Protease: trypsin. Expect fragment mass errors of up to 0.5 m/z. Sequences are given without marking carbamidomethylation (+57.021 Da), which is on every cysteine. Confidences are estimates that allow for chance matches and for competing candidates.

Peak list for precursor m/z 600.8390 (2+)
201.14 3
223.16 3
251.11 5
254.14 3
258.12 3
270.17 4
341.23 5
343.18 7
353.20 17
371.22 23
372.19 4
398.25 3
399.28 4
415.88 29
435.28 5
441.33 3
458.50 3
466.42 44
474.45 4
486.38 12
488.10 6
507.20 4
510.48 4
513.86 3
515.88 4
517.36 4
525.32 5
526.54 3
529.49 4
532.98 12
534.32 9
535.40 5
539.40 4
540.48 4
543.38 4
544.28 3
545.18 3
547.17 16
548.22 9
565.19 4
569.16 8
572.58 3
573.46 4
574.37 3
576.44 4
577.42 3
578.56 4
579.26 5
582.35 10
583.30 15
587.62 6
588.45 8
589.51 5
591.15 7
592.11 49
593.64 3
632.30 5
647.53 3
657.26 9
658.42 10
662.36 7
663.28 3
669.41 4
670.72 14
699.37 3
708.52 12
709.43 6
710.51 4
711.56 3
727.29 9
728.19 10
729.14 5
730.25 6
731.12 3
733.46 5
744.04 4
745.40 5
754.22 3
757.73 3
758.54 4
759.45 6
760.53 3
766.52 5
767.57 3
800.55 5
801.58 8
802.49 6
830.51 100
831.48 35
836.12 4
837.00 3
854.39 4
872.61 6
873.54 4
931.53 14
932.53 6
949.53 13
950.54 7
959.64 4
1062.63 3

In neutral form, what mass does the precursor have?
It comes to 1199.663 Da, via (m/z − 1.00728) × 2.

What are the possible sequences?
LGVTPAQVM(ox)IR, 99%

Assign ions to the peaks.
435.28 [y3] | 534.32 [y4] | 662.36 [y5] | 733.46 [y6] | 830.51 [y7] | 415.88 [y7^2+] | 931.53 [y8] | 466.42 [y8^2+] | 371.22 [b4] | 539.40 [b6] | 766.52 [b8] | 353.20 [b4-18] | 592.11 [precursor-18^2+] | 372.19 [b4 isotope] | 663.28 [y5 isotope] | 767.57 [b8 isotope] | 831.48 [y7 isotope] | 932.53 [y8 isotope]